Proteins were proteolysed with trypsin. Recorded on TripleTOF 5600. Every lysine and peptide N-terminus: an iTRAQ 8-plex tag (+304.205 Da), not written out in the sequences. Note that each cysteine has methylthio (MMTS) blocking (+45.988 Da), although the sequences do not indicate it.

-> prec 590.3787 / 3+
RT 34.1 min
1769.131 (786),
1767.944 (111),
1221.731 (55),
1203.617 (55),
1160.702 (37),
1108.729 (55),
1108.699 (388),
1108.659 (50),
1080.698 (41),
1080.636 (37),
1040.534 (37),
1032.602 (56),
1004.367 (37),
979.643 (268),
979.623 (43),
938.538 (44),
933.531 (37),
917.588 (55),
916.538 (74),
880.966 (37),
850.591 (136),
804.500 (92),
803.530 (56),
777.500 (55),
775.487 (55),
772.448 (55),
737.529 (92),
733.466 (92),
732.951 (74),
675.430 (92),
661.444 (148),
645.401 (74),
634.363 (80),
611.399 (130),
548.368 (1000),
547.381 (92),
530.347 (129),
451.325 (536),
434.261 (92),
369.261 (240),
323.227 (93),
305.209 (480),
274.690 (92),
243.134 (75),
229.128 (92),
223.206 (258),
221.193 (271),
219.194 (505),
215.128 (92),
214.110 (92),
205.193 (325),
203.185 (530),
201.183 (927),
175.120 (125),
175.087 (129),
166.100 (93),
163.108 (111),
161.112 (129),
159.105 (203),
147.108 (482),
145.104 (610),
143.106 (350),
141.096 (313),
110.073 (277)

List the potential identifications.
{"KLEEIPK": "95%"}

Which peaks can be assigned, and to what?
274.690 y2++
369.261 b1++
451.325 y1+
548.368 y2+
661.444 y3+
850.591 b2+
979.643 b3+
1080.698 a4+
1108.699 b4+
1769.131 precursor+

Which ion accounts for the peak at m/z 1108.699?
m/z 1108.699 is due to b4+, that is, the first 4 residues (KLEE), charge 1+.

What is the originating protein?
26S proteasome non-ATPase regulatory subunit 12 (PSMD12, O00232), residues 295 to 301.

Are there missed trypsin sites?
1, after K1.